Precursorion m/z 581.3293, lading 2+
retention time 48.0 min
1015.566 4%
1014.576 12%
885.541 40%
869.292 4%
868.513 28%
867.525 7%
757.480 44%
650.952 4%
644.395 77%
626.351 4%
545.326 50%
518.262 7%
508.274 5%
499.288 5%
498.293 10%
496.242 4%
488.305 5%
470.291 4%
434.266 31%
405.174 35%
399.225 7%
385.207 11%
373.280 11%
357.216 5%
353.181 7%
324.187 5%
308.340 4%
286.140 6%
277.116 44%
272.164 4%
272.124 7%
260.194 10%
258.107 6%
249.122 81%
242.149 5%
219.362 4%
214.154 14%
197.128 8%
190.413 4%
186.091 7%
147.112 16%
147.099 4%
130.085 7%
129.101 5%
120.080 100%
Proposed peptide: FEQIVGDLIK (99%)
PTMs: none
Monoisotopic mass: 1160.6441 Da
Error: -0.1 ppm
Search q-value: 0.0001
Residues the ladder does not order: none
Peak labels:
1015.566 4% n/a
1014.576 12% y9
885.541 40% y8
869.292 4% n/a
868.513 28% y8-NH3
867.525 7% y8-H2O
757.480 44% y7
650.952 4% n/a
644.395 77% y6
626.351 4% n/a
545.326 50% y5
518.262 7% b4
508.274 5% n/a
499.288 5% y9-NH3^2+
498.293 10% n/a
496.242 4% n/a
488.305 5% y4
470.291 4% y4-H2O
434.266 31% y8-H2O^2+
405.174 35% b3
399.225 7% GDLI internal
385.207 11% IVGD internal
373.280 11% y3
357.216 5% n/a
353.181 7% n/a
324.187 5% n/a
308.340 4% n/a
286.140 6% GDL internal
277.116 44% b2
272.164 4% n/a
272.124 7% VGD internal
260.194 10% y2
258.107 6% EQ internal
249.122 81% a2
242.149 5% QI internal
219.362 4% n/a
214.154 14% QI-CO internal
197.128 8% n/a
190.413 4% n/a
186.091 7% n/a
147.112 16% y1
147.099 4% n/a
130.085 7% y1-NH3
129.101 5% y1-H2O
120.080 100% F immonium

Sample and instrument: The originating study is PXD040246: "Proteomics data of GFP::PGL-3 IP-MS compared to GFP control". The biological source of the sample is Caenorhabditis elegans. Conditions of this sample: material: embryos; treatment: heat stress (26 °C); extract: GFP-Trap immunoprecipitation. The proteins had been digested by trypsin. Spectra were acquired by HCD fragmentation; the instrument was Orbitrap Exploris 480.